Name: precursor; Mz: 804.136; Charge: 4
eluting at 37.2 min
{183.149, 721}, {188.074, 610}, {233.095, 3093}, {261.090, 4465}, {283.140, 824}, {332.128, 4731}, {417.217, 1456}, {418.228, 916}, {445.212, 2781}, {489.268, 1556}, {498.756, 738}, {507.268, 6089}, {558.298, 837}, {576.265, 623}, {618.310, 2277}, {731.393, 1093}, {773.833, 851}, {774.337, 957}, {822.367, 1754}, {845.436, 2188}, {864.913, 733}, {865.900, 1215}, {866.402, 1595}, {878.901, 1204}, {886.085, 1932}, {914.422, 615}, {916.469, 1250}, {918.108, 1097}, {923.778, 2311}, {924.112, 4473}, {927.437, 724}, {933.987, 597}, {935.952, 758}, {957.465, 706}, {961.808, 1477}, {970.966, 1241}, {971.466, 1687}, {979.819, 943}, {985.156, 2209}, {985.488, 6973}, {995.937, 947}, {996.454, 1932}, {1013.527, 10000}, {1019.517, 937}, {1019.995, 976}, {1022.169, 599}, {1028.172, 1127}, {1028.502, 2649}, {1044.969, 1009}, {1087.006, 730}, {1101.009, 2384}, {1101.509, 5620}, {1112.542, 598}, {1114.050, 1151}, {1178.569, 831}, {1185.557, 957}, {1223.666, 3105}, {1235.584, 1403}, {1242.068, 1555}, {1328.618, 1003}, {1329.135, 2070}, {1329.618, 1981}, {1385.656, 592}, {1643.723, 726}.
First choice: MEAIIWDEGMGDKFHTEPIPANLEAAAEK (99%)
Formula: C142H217N35O46S2; Cleavages seen: 15 of 28; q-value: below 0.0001; From protein: Elongation factor G (fusA2, A0A0D8FXL9); Protein's organism: Ferrimicrobium acidiphilum; Precursor neutral mass: 3212.515 Da; Order not shown by the fragments: D7-M10, G11-E17, P18-I19, A26-K29
Annotation: 418.228 [y4], 489.268 [y5], 618.310 [y6], 731.393 [y7], 845.436 [y8], 916.469 [y9], 1013.527 [y10], 507.268 [y10^2+], 1223.666 [y12], 1019.517 [y19^2+], 1235.584 [y23^2+], 1328.618 [y24^2+], 886.085 [y24^3+], 923.778 [y25^3+], 985.156 [y27^3+], 1028.172 [y28^3+], 261.090 [b2], 332.128 [b3], 445.212 [b4], 558.298 [b5], 995.937 [b17^2+], 1101.009 [b19^2+], 1242.068 [b22^2+], 498.756 [y10-17^2+], 233.095 [a2], 417.217 [a4], 283.140 [internal PAN], 924.112 [y25^3+ M+1], 985.488 [y27^3+ M+1], 1028.502 [y28^3+ M+1], 1101.509 [b19^2+ M+1]

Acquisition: The material is from Ferrimicrobium acidiphilum DSM 19497. Enzymatic digestion was performed using trypsin. Peptides were fragmented with HCD and the spectra were recorded on Orbitrap Fusion.